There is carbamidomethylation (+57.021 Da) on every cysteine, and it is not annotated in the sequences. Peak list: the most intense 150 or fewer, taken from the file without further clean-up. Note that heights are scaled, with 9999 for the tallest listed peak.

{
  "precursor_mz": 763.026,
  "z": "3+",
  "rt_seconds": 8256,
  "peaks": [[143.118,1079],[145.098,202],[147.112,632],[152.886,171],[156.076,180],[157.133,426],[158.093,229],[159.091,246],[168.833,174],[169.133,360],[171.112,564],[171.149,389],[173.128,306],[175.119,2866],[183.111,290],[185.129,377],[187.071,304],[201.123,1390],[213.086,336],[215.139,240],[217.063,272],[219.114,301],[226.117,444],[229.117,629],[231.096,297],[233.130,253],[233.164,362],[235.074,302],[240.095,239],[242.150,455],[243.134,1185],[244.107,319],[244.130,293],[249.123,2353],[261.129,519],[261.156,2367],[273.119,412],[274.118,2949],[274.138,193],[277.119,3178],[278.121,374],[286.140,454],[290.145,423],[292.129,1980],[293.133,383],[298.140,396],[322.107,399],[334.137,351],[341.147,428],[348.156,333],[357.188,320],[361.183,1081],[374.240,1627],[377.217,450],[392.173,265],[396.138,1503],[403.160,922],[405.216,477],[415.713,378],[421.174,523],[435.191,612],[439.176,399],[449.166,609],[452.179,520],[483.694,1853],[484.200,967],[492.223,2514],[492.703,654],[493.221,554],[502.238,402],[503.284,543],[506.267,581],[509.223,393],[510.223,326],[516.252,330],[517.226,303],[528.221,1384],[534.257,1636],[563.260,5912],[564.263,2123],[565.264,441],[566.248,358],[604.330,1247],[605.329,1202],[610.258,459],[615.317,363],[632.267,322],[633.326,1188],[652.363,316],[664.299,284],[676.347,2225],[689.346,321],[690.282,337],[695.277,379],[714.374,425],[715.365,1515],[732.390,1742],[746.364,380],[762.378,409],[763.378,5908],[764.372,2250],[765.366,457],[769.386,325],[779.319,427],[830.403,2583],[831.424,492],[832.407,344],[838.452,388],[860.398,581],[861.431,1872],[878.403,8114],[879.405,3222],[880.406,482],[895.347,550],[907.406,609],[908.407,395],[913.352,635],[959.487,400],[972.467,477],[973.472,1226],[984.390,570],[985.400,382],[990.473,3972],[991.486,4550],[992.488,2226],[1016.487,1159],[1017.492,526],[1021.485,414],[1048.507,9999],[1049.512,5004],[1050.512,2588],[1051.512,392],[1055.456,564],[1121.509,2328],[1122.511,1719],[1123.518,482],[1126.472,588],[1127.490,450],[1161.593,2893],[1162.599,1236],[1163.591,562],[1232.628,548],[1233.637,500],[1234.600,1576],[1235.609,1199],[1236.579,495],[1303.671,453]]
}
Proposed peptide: FEFDADSTAAALGIDSIAMADR
Certainty: 0.99
Calculated monoisotopic mass: 2286.0474 Da; Matched intensity: 53%; Backbone bonds with an ion: 15 of 21; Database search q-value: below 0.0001; Source protein: Flagellin (fliC1, Q5W1M9); Protein positions: 161-182; Observed mass: 2286.056 Da; Stretches of unproven order: F1-E2, F3-A5, D6-T8, D15-S16
Annotation: LG-CO internal = 143.118; AL-CO internal = 157.133; y1-NH3 = 158.093; LG internal = 171.112; SI-CO internal = 173.128; y1 = 175.119; SI-H2O internal = 183.111; AL internal = 185.129; DA internal = 187.071; SI internal = 201.123; TAA-H2O internal = 226.117; ID internal = 229.117; ALG internal = 242.150; TAA internal = 244.130; a2 = 249.123; y2-NH3 = 273.119; b2 = 277.119; b2 M+1 = 278.121; GID internal = 286.140; y2 = 290.145; FDA internal = 334.137; y3 = 361.183; FDAD internal = 449.166; y4 = 492.223; y4 M+1 = 493.221; y10-NH3++ = 516.252; y5 = 563.260; y5 M+1 = 564.263; y5 M+2 = 565.264; b5 = 610.258; y6 = 676.347; y17-H2O++ = 830.403; y8-H2O = 860.398; y8 = 878.403; y8 M+1 = 879.405; y8 M+2 = 880.406; b8-H2O = 895.347; b8 = 913.352; y9-H2O = 973.472; b9 = 984.390; b9 M+1 = 985.400; y9 = 991.486; y9 M+1 = 992.488; y10 = 1048.507; y10 M+1 = 1049.512; y10 M+2 = 1050.512; y10 M+3 = 1051.512; b11 = 1126.472; y11 = 1161.593; y11 M+1 = 1162.599; y12 = 1232.628; y12 M+1 = 1233.637; y13 = 1303.671

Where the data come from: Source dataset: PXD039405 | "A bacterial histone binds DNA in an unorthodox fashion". Sample details: organism: Bdellovibrio bacteriovorus; material: cells; extract: whole cell extract; method: Q Exactive, HCD, 120 min gradient. Proteolysis: trypsin. These are HCD spectra.